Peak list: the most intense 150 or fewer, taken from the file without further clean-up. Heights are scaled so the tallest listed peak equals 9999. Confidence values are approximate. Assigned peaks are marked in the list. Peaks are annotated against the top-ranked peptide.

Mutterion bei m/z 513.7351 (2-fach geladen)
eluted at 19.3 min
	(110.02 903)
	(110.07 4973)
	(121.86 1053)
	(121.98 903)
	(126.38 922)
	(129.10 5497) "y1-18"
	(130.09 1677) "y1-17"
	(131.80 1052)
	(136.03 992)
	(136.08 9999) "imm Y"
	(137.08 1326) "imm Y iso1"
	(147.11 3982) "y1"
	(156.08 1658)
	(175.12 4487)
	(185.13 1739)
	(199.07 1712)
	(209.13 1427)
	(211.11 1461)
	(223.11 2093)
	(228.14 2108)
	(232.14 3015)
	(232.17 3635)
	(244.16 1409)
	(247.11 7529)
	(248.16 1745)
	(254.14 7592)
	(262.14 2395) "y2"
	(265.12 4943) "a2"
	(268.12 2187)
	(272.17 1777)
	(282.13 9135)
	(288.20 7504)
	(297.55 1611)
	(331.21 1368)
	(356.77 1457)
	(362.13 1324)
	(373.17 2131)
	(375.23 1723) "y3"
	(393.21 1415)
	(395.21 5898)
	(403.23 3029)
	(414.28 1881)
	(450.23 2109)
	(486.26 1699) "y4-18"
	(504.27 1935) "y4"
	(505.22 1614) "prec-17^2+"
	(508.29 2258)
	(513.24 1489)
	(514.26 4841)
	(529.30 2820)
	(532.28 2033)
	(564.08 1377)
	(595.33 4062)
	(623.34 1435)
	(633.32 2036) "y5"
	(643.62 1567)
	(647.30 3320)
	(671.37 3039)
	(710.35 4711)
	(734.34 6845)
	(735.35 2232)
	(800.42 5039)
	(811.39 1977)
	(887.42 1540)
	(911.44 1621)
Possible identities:
1. EYTEEIDK (confidence 0.99)
Modified residues: none
Molecular formula: C44H67N9O19
Theoretical neutral mass: 1025.4553 Da
Precursor mass error: +0.3 ppm
Bond coverage: 5 of 7
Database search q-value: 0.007
From protein: Kinesin-like protein Klp61F (Klp61F, P46863)
Protein positions: 374-381
Species: Drosophila melanogaster
Measured neutral mass: 1025.456 Da

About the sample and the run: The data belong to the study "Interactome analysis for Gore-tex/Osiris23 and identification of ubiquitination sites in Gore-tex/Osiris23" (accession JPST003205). Species sampled: Drosophila melanogaster. S2 cells transfected with HA- or Flag-tagged Gox; RIPA lysis; immunoprecipitation with antibody magnetic beads; digestion; nanoLC C18 with LTQ-Orbitrap Velos Pro (CID, experiment 1) or Orbitrap Eclipse with Aurora column (HCD, experiments 2-3), data-dependent. Sample details: strain: Schneider 2 (S2) cells; material: cultured cells; medium: Sf-900II serum-free medium. Peptides were produced with trypsin as the protease.